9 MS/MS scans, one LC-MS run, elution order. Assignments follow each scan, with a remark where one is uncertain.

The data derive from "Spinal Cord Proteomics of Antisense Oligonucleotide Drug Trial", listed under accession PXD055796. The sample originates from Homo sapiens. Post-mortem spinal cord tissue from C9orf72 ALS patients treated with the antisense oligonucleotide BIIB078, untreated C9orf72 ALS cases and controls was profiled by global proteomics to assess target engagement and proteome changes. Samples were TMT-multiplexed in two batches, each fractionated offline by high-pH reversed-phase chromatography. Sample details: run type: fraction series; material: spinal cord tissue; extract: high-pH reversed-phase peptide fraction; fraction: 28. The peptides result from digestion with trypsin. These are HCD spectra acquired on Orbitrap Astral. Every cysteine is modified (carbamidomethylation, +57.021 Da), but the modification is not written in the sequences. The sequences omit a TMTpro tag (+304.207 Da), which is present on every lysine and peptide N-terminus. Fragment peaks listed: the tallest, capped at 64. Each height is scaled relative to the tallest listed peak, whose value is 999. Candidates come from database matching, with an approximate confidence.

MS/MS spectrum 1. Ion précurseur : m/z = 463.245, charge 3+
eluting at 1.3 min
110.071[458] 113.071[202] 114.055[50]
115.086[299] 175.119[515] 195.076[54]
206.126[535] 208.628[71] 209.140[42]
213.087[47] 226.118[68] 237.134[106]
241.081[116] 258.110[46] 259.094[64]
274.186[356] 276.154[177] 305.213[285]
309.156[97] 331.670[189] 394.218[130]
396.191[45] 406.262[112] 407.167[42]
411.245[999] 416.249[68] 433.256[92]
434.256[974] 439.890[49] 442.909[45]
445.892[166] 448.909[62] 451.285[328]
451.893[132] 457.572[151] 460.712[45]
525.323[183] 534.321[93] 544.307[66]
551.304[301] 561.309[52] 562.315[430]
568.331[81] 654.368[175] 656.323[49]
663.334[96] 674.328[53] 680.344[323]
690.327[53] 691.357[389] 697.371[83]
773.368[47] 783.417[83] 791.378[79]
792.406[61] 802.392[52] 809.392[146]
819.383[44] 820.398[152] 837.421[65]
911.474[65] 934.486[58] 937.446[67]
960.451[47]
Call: EQEER(+0.98)HVR
Match confidence: fairly confident
Elemental formula: C51[13C]7H95N17[15N]2O20
Theoretical neutral mass: 1386.7176 Da
Bonds covered: 7 of 7
Precursor neutral mass: 1386.713 Da
Peak annotations:
110.071[458](imm(H)) 113.071[202](unassigned) 114.055[50](unassigned)
115.086[299](unassigned) 175.119[515](y(1)) 195.076[54](unassigned)
206.126[535](y(3)++) 208.628[71](unassigned) 209.140[42](internal-HV-CO)
213.087[47](unassigned) 226.118[68](unassigned) 237.134[106](internal-HV)
241.081[116](internal-EE-H2O) 258.110[46](internal-QE) 259.094[64](internal-EE)
274.186[356](y(2)) 276.154[177](y(4)-NH3++) 305.213[285](tag ion)
309.156[97](unassigned) 331.670[189](unassigned) 394.218[130](y(3)-NH3)
396.191[45](unassigned) 406.262[112](a(1)) 407.167[42](unassigned)
411.245[999](y(3)) 416.249[68](unassigned) 433.256[92](unassigned)
434.256[974](b(1)) 439.890[49](unassigned) 442.909[45](unassigned)
445.892[166](unassigned) 448.909[62](unassigned) 451.285[328](unassigned)
451.893[132](unassigned) 457.572[151](precursor-NH3+++) 460.712[45](unassigned)
525.323[183](unassigned) 534.321[93](a(2)) 544.307[66](b(2)-H2O)
551.304[301](y(4)-NH3) 561.309[52](unassigned) 562.315[430](b(2))
568.331[81](y(4)) 654.368[175](unassigned) 656.323[49](unassigned)
663.334[96](unassigned) 674.328[53](b(3)-NH3) 680.344[323](y(5)-NH3)
690.327[53](unassigned) 691.357[389](b(3)) 697.371[83](y(5))
773.368[47](unassigned) 783.417[83](unassigned) 791.378[79](unassigned)
792.406[61](a(4)) 802.392[52](b(4)-H2O) 809.392[146](y(6)-NH3)
819.383[44](unassigned) 820.398[152](b(4)) 837.421[65](unassigned)
911.474[65](unassigned) 934.486[58](unassigned) 937.446[67](y(7)-NH3)
960.451[47](b(5)-NH3)

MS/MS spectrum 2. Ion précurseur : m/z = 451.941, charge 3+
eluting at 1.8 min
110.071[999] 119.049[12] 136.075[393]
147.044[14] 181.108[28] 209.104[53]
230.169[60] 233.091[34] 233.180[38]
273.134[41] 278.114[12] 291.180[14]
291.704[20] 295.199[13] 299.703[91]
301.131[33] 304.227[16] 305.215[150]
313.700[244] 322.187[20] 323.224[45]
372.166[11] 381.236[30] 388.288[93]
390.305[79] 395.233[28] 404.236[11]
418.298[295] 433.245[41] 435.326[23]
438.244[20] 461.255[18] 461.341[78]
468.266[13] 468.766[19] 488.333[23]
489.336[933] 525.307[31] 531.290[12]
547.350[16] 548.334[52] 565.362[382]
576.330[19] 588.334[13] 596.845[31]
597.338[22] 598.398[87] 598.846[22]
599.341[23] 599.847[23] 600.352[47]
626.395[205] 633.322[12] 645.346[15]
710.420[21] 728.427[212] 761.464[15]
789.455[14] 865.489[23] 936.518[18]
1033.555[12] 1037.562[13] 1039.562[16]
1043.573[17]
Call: LFHSGGK
Match confidence: leaning
Precursor neutral mass: 1352.801 Da
Peak annotations:
110.071[999](imm(H)) 119.049[12](unassigned) 136.075[393](unassigned)
147.044[14](unassigned) 181.108[28](unassigned) 209.104[53](unassigned)
230.169[60](unassigned) 233.091[34](unassigned) 233.180[38](unassigned)
273.134[41](unassigned) 278.114[12](unassigned) 291.180[14](unassigned)
291.704[20](unassigned) 295.199[13](unassigned) 299.703[91](unassigned)
301.131[33](unassigned) 304.227[16](unassigned) 305.215[150](tag ion)
313.700[244](unassigned) 322.187[20](unassigned) 323.224[45](unassigned)
372.166[11](internal-FHS) 381.236[30](unassigned) 388.288[93](unassigned)
390.305[79](a(1)) 395.233[28](b(4)++) 404.236[11](unassigned)
418.298[295](b(1)) 433.245[41](unassigned) 435.326[23](unassigned)
438.244[20](unassigned) 461.255[18](unassigned) 461.341[78](unassigned)
468.266[13](unassigned) 468.766[19](y(6)++) 488.333[23](unassigned)
489.336[933](unassigned) 525.307[31](unassigned) 531.290[12](unassigned)
547.350[16](b(2)-H2O) 548.334[52](y(3)-NH3) 565.362[382](b(2))
576.330[19](unassigned) 588.334[13](unassigned) 596.845[31](unassigned)
597.338[22](unassigned) 598.398[87](unassigned) 598.846[22](unassigned)
599.341[23](unassigned) 599.847[23](unassigned) 600.352[47](unassigned)
626.395[205](unassigned) 633.322[12](unassigned) 645.346[15](unassigned)
710.420[21](unassigned) 728.427[212](unassigned) 761.464[15](a(4))
789.455[14](b(4)) 865.489[23](unassigned) 936.518[18](y(6))
1033.555[12](unassigned) 1037.562[13](unassigned) 1039.562[16](unassigned)
1043.573[17](unassigned)

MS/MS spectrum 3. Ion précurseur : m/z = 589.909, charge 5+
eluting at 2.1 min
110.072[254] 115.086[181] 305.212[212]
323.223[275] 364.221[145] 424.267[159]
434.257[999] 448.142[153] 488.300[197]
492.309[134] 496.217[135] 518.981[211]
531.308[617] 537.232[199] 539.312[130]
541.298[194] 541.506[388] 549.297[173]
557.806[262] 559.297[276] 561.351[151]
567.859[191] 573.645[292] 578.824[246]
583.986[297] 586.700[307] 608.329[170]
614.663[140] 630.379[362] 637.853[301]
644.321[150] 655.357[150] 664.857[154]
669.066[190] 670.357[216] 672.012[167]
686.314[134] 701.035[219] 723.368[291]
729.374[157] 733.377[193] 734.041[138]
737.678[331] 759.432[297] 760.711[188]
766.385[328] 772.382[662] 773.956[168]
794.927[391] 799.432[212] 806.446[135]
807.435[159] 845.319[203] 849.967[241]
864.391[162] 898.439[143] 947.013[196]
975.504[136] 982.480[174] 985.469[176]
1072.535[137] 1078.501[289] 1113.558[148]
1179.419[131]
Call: no confident match
Precursor neutral mass: 2944.509 Da

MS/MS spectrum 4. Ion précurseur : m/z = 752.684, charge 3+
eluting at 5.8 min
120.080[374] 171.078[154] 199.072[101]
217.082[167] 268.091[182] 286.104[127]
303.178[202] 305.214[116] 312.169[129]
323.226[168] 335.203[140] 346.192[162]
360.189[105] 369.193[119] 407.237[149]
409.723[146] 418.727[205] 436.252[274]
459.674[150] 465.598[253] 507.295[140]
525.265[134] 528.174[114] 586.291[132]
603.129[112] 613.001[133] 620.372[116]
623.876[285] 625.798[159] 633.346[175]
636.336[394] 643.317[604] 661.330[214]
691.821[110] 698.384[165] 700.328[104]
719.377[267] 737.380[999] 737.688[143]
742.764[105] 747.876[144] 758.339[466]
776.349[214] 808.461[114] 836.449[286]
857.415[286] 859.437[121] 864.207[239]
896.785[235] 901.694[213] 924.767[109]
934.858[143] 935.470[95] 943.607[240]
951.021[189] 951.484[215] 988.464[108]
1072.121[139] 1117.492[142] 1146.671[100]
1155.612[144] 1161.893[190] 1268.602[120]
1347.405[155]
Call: MAETVDTSEMVN(-17.03)GATEQR
Match confidence: leaning
Precursor neutral mass: 2255.030 Da
Peak annotations:
120.080[374](unassigned) 171.078[154](unassigned) 199.072[101](unassigned)
217.082[167](unassigned) 268.091[182](unassigned) 286.104[127](unassigned)
303.178[202](y(2)) 305.214[116](tag ion) 312.169[129](unassigned)
323.226[168](unassigned) 335.203[140](unassigned) 346.192[162](unassigned)
360.189[105](unassigned) 369.193[119](unassigned) 407.237[149](unassigned)
409.723[146](unassigned) 418.727[205](unassigned) 436.252[274](b(1))
459.674[150](unassigned) 465.598[253](unassigned) 507.295[140](b(2))
525.265[134](unassigned) 528.174[114](unassigned) 586.291[132](y(5)-H2O)
603.129[112](unassigned) 613.001[133](unassigned) 620.372[116](unassigned)
623.876[285](unassigned) 625.798[159](unassigned) 633.346[175](unassigned)
636.336[394](b(3)) 643.317[604](y(6)-H2O) 661.330[214](y(6))
691.821[110](unassigned) 698.384[165](unassigned) 700.328[104](unassigned)
719.377[267](b(4)-H2O) 737.380[999](b(4)) 737.688[143](unassigned)
742.764[105](unassigned) 747.876[144](unassigned) 758.339[466](y(7))
776.349[214](unassigned) 808.461[114](a(5)) 836.449[286](b(5))
857.415[286](y(8)) 859.437[121](unassigned) 864.207[239](unassigned)
896.785[235](unassigned) 901.694[213](unassigned) 924.767[109](unassigned)
934.858[143](unassigned) 935.470[95](unassigned) 943.607[240](unassigned)
951.021[189](unassigned) 951.484[215](b(6)) 988.464[108](y(9))
1072.121[139](unassigned) 1117.492[142](y(10)) 1146.671[100](unassigned)
1155.612[144](unassigned) 1161.893[190](unassigned) 1268.602[120](b(9))
1347.405[155](unassigned)

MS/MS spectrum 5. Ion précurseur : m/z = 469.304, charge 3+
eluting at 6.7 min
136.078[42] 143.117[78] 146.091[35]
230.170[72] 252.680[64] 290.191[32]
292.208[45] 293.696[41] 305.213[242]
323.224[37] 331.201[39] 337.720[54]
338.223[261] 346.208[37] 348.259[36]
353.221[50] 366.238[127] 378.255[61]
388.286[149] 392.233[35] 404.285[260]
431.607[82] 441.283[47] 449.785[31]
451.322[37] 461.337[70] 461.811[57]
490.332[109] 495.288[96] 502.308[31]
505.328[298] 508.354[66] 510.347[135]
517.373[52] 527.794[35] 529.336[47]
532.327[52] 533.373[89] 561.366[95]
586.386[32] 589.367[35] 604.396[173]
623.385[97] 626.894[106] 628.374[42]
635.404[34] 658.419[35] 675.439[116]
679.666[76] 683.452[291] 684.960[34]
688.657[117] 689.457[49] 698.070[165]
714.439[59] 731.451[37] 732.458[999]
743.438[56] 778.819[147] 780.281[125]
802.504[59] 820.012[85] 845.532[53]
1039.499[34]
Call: not identified
Precursor neutral mass: 1404.890 Da

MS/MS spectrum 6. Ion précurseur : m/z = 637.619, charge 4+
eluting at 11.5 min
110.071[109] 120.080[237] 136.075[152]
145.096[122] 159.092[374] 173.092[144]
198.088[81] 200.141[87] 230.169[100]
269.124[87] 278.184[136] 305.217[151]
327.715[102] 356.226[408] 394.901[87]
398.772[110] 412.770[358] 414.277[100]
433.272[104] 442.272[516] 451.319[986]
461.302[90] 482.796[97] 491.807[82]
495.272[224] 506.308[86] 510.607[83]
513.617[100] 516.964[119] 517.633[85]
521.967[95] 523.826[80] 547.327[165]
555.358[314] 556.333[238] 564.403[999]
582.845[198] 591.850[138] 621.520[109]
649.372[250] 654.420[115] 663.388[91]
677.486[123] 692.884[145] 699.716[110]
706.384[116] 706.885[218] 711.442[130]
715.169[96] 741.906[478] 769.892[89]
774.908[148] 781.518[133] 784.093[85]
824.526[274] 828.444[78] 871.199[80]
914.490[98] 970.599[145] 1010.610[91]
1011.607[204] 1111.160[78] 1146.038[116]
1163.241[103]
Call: HLVGLWTADNATATNLLK isolated at M+1
Match confidence: confident
Elemental formula: C103[13C]14H190N26[15N]4O32
Theoretical neutral mass: 2545.4514 Da
Bonds covered: 14 of 17
Precursor neutral mass: 2546.447 Da (M+1 peak)
Peak annotations:
110.071[109](imm(H)) 120.080[237](unassigned) 136.075[152](unassigned)
145.096[122](internal-TA-CO) 159.092[374](imm(W)) 173.092[144](internal-TA)
198.088[81](unassigned) 200.141[87](unassigned) 230.169[100](unassigned)
269.124[87](unassigned) 278.184[136](b(2)++) 305.217[151](unassigned)
327.715[102](b(3)++) 356.226[408](b(4)++) 394.901[87](unassigned)
398.772[110](unassigned) 412.770[358](b(5)++) 414.277[100](a(1))
433.272[104](unassigned) 442.272[516](b(1)) 451.319[986](y(1))
461.302[90](unassigned) 482.796[97](unassigned) 491.807[82](unassigned)
495.272[224](unassigned) 506.308[86](unassigned) 510.607[83](unassigned)
513.617[100](unassigned) 516.964[119](unassigned) 517.633[85](unassigned)
521.967[95](unassigned) 523.826[80](y(7)-H2O++) 547.327[165](b(7)-H2O++)
555.358[314](b(2)) 556.333[238](b(7)++) 564.403[999](y(2))
582.845[198](b(8)-H2O++) 591.850[138](b(8)++) 621.520[109](unassigned)
649.372[250](b(9)++) 654.420[115](b(3)) 663.388[91](unassigned)
677.486[123](y(3)) 692.884[145](unassigned) 699.716[110](unassigned)
706.384[116](b(10)++) 706.885[218](b(10)++ isotope) 711.442[130](b(4))
715.169[96](unassigned) 741.906[478](b(11)++) 769.892[89](unassigned)
774.908[148](unassigned) 781.518[133](unassigned) 784.093[85](unassigned)
824.526[274](b(5)) 828.444[78](unassigned) 871.199[80](unassigned)
914.490[98](unassigned) 970.599[145](unassigned) 1010.610[91](b(6))
1011.607[204](b(6) isotope) 1111.160[78](unassigned) 1146.038[116](unassigned)
1163.241[103](unassigned)

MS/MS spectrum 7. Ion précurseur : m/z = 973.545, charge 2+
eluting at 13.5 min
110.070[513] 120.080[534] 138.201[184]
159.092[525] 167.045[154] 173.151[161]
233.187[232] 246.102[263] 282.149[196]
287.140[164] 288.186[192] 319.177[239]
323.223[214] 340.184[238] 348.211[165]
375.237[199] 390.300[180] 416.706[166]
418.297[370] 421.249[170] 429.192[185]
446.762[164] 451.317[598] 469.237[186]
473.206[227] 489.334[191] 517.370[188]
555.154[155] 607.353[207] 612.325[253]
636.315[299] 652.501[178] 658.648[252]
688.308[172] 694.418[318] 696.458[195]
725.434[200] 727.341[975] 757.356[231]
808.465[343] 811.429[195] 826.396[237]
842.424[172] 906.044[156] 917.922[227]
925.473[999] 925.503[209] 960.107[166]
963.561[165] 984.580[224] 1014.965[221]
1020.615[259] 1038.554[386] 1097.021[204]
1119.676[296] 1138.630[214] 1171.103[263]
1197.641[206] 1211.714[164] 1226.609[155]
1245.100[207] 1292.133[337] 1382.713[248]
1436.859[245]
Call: CFDVVLVNWGK isolated at M+1
Match confidence: confident
Elemental formula: C78[13C]14H143N17[15N]4O22S
Theoretical neutral mass: 1944.0788 Da
Bonds covered: 7 of 10
Precursor neutral mass: 1945.075 Da (M+1 peak)
Peak annotations:
110.070[513](unassigned) 120.080[534](imm(F)) 138.201[184](unassigned)
159.092[525](imm(W)) 167.045[154](unassigned) 173.151[161](unassigned)
233.187[232](unassigned) 246.102[263](unassigned) 282.149[196](unassigned)
287.140[164](unassigned) 288.186[192](unassigned) 319.177[239](unassigned)
323.223[214](unassigned) 340.184[238](unassigned) 348.211[165](unassigned)
375.237[199](unassigned) 390.300[180](unassigned) 416.706[166](unassigned)
418.297[370](unassigned) 421.249[170](unassigned) 429.192[185](unassigned)
446.762[164](unassigned) 451.317[598](y(1)) 469.237[186](unassigned)
473.206[227](unassigned) 489.334[191](unassigned) 517.370[188](unassigned)
555.154[155](unassigned) 607.353[207](unassigned) 612.325[253](unassigned)
636.315[299](unassigned) 652.501[178](unassigned) 658.648[252](unassigned)
688.308[172](unassigned) 694.418[318](y(3)) 696.458[195](unassigned)
725.434[200](unassigned) 727.341[975](b(3)) 757.356[231](unassigned)
808.465[343](y(4)) 811.429[195](unassigned) 826.396[237](b(4))
842.424[172](unassigned) 906.044[156](unassigned) 917.922[227](unassigned)
925.473[999](b(5)) 925.503[209](unassigned) 960.107[166](unassigned)
963.561[165](unassigned) 984.580[224](unassigned) 1014.965[221](unassigned)
1020.615[259](y(6)) 1038.554[386](b(6)) 1097.021[204](unassigned)
1119.676[296](y(7)) 1138.630[214](unassigned) 1171.103[263](unassigned)
1197.641[206](unassigned) 1211.714[164](unassigned) 1226.609[155](unassigned)
1245.100[207](unassigned) 1292.133[337](unassigned) 1382.713[248](unassigned)
1436.859[245](unassigned)

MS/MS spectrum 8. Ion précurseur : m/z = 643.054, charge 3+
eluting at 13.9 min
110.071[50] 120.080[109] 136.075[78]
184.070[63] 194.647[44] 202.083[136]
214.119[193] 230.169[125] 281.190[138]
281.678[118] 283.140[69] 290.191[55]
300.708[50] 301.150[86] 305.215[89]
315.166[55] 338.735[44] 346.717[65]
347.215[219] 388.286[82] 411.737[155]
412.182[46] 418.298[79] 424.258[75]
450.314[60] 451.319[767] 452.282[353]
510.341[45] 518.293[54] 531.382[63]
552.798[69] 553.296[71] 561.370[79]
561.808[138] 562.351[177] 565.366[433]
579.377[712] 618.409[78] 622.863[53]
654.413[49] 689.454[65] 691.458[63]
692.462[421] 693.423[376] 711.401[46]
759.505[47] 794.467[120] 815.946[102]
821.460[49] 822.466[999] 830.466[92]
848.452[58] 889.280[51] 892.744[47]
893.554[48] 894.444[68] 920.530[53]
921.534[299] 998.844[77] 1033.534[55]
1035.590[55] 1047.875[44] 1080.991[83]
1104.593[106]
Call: FLQEVNSLIQK
Match confidence: confident
Elemental formula: C76[13C]14H149N17[15N]4O24
Theoretical neutral mass: 1926.1435 Da
Bonds covered: 8 of 10
Precursor neutral mass: 1926.140 Da
Peak annotations:
110.071[50](unassigned) 120.080[109](imm(F)) 136.075[78](unassigned)
184.070[63](internal-NS-H2O) 194.647[44](unassigned) 202.083[136](internal-NS)
214.119[193](internal-VN) 230.169[125](unassigned) 281.190[138](unassigned)
281.678[118](y(2)-NH3++) 283.140[69](internal-VNS-H2O) 290.191[55](y(2)++)
300.708[50](unassigned) 301.150[86](internal-VNS) 305.215[89](tag ion)
315.166[55](internal-NSL) 338.735[44](unassigned) 346.717[65](unassigned)
347.215[219](unassigned) 388.286[82](unassigned) 411.737[155](unassigned)
412.182[46](unassigned) 418.298[79](unassigned) 424.258[75](unassigned)
450.314[60](unassigned) 451.319[767](y(1)) 452.282[353](b(1))
510.341[45](unassigned) 518.293[54](unassigned) 531.382[63](unassigned)
552.798[69](unassigned) 553.296[71](unassigned) 561.370[79](y(2)-H2O)
561.808[138](unassigned) 562.351[177](y(2)-NH3) 565.366[433](b(2))
579.377[712](y(2)) 618.409[78](unassigned) 622.863[53](unassigned)
654.413[49](unassigned) 689.454[65](unassigned) 691.458[63](unassigned)
692.462[421](y(3)) 693.423[376](b(3)) 711.401[46](unassigned)
759.505[47](unassigned) 794.467[120](a(4)) 815.946[102](unassigned)
821.460[49](unassigned) 822.466[999](b(4)) 830.466[92](unassigned)
848.452[58](unassigned) 889.280[51](unassigned) 892.744[47](unassigned)
893.554[48](unassigned) 894.444[68](unassigned) 920.530[53](unassigned)
921.534[299](b(5)) 998.844[77](unassigned) 1033.534[55](unassigned)
1035.590[55](unassigned) 1047.875[44](unassigned) 1080.991[83](unassigned)
1104.593[106](b(7)-H2O)

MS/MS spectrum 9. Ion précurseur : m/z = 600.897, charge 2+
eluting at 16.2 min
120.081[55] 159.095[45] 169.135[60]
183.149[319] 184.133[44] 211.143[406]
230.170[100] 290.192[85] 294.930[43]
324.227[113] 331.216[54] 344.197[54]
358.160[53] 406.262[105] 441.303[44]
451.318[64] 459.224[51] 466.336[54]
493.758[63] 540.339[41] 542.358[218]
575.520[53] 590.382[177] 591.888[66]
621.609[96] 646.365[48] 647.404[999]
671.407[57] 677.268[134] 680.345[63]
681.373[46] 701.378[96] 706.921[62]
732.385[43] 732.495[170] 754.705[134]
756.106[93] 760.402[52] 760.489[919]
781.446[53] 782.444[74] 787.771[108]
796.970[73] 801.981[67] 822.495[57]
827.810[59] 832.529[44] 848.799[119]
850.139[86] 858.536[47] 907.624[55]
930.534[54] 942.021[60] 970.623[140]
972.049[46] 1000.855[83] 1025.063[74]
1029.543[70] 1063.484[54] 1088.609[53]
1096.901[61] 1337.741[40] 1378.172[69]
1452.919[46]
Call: TLAGLPLLV
Match confidence: confident
Elemental formula: C51[13C]7H102N10[15N]2O14
Theoretical neutral mass: 1199.7814 Da
Bonds covered: 5 of 8
Precursor neutral mass: 1199.779 Da
Termini: one end was not made by the enzyme
Peak annotations:
120.081[55](unassigned) 159.095[45](unassigned) 169.135[60](unassigned)
183.149[319](unassigned) 184.133[44](unassigned) 211.143[406](unassigned)
230.170[100](unassigned) 290.192[85](unassigned) 294.930[43](unassigned)
324.227[113](internal-LPL) 331.216[54](unassigned) 344.197[54](unassigned)
358.160[53](unassigned) 406.262[105](b(1)) 441.303[44](y(4))
451.318[64](unassigned) 459.224[51](unassigned) 466.336[54](unassigned)
493.758[63](unassigned) 540.339[41](unassigned) 542.358[218](unassigned)
575.520[53](unassigned) 590.382[177](b(3)) 591.888[66](precursor-H2O++)
621.609[96](unassigned) 646.365[48](unassigned) 647.404[999](b(4))
671.407[57](unassigned) 677.268[134](unassigned) 680.345[63](unassigned)
681.373[46](unassigned) 701.378[96](unassigned) 706.921[62](unassigned)
732.385[43](unassigned) 732.495[170](a(5)) 754.705[134](unassigned)
756.106[93](unassigned) 760.402[52](unassigned) 760.489[919](b(5))
781.446[53](unassigned) 782.444[74](unassigned) 787.771[108](unassigned)
796.970[73](unassigned) 801.981[67](unassigned) 822.495[57](unassigned)
827.810[59](unassigned) 832.529[44](unassigned) 848.799[119](unassigned)
850.139[86](unassigned) 858.536[47](unassigned) 907.624[55](unassigned)
930.534[54](unassigned) 942.021[60](unassigned) 970.623[140](b(7))
972.049[46](unassigned) 1000.855[83](unassigned) 1025.063[74](unassigned)
1029.543[70](unassigned) 1063.484[54](unassigned) 1088.609[53](unassigned)
1096.901[61](unassigned) 1337.741[40](unassigned) 1378.172[69](unassigned)
1452.919[46](unassigned)